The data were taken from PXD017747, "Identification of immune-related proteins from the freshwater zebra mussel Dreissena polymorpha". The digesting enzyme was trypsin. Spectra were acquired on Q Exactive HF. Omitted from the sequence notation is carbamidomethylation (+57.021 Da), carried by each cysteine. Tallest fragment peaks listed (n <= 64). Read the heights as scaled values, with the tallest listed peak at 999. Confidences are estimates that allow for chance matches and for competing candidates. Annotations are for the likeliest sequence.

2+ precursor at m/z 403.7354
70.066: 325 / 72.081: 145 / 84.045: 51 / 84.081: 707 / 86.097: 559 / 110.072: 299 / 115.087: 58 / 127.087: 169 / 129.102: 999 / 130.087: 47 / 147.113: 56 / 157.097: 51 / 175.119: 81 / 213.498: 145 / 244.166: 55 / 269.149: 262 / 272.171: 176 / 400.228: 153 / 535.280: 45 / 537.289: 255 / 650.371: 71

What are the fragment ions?
70.066,immonium P
72.081,immonium V
84.045,immonium Q-NH3
86.097,immonium L/I
110.072,immonium H
129.102,a2
157.097,b2
175.119,y1
269.149,y4(2+)
272.171,y2
400.228,y3
537.289,y4
650.371,y5

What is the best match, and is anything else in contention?
GVIHQPR 99%